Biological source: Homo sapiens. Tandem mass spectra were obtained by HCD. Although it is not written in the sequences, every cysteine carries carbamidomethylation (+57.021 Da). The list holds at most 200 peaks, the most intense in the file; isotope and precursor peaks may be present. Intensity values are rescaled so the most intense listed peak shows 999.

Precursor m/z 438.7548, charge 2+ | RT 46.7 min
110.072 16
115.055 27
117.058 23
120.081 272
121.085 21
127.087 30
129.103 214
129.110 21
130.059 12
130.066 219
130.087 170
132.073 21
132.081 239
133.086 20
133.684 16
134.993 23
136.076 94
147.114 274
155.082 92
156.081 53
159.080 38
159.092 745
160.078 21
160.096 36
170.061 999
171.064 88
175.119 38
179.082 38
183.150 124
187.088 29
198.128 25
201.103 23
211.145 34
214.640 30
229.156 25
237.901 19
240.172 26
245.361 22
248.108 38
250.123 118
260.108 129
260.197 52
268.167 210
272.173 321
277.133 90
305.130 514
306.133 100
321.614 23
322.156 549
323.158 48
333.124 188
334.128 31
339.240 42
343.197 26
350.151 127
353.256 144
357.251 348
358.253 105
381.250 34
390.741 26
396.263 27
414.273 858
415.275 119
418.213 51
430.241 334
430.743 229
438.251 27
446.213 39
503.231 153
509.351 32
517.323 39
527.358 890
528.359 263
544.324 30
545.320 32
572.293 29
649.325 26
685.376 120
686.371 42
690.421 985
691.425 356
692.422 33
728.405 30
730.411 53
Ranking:
- WYLGPLK	0.99
Precursor mass error: +5.2 ppm
Protein: Acylglycerol kinase, mitochondrial (AGK, Q53H12)
Taxon: Homo sapiens
Neutral mass: 875.495 Da
Fragment matches: 127.087 is int(GP-CO) | 129.103 is y1-H2O | 130.087 is y1-NH3 | 136.076 is imm Y | 147.114 is y1 | 155.082 is int(GP) | 159.092 is imm W | 160.096 is imm W isotope | 183.150 is int(PL-CO) | 211.145 is int(PL) | 260.197 is y2 | 268.167 is int(LGP) | 322.156 is a2 | 323.158 is a2 isotope | 339.240 is y3-H2O | 350.151 is b2 | 357.251 is y3 | 358.253 is y3 isotope | 381.250 is int(LGPL) | 396.263 is y4-H2O | 414.273 is y4 | 415.275 is y4 isotope | 430.241 is precursor-NH3++ | 430.743 is precursor-NH3++ isotope | 527.358 is y5 | 528.359 is y5 isotope | 690.421 is y6 | 691.425 is y6 isotope